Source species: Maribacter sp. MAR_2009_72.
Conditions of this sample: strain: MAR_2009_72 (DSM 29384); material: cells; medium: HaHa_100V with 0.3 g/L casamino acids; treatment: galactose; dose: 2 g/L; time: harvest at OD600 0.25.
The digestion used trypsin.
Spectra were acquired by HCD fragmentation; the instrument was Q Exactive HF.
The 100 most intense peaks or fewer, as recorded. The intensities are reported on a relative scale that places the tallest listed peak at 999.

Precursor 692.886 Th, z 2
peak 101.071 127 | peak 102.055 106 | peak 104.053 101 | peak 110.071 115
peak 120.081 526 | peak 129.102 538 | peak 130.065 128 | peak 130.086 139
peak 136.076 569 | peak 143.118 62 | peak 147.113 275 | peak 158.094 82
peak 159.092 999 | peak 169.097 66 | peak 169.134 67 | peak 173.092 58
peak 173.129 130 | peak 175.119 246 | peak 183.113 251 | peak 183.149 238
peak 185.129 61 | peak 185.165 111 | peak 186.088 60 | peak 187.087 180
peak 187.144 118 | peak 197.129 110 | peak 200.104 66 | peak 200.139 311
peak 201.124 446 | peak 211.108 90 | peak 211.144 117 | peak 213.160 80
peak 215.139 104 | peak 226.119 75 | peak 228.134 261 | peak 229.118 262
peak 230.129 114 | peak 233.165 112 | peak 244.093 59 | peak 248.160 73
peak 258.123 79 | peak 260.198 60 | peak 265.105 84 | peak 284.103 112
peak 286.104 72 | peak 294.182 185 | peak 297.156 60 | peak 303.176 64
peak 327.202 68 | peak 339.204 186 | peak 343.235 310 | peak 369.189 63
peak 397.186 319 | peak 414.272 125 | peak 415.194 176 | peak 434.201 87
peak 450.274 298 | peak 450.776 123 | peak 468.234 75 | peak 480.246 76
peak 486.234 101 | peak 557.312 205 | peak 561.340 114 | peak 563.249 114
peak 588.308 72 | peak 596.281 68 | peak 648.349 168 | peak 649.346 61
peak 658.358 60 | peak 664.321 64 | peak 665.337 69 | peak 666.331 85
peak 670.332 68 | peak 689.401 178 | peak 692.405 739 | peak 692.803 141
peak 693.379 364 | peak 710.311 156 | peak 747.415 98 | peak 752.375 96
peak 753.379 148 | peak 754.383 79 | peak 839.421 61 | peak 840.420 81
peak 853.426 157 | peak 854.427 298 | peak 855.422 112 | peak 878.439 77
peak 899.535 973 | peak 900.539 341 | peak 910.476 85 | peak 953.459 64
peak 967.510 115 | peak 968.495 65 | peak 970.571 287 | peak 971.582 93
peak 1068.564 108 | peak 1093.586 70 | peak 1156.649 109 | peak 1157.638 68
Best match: EVWAPIQFAPVK
Confidence in the match: secure
Modified residues: none | Intensity explained: 45% | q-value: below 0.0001 | Observed mass: 1383.757 Da | Order not fixed by the main ion series: E1-V2, P5-I6, P10-V11
Ions assigned:
ion	m/z
imm. Q	101.071
a1	102.055
imm. F	120.081
y1-H2O	129.102
y1-NH3	130.086
y1	147.113
imm. W	159.092
a2	201.124
b2-H2O	211.108
b2	229.118
PIQ internal	339.204
y3	343.235
b3-H2O	397.186
y4	414.272
b3	415.194
y8 2+	450.274
y8 2+ 13C	450.776
b4	486.234
PIQFA internal	557.312
y5	561.340
y6	689.401
y8	899.535
y8 13C	900.539
y9	970.571
y9 13C	971.582
y10	1156.649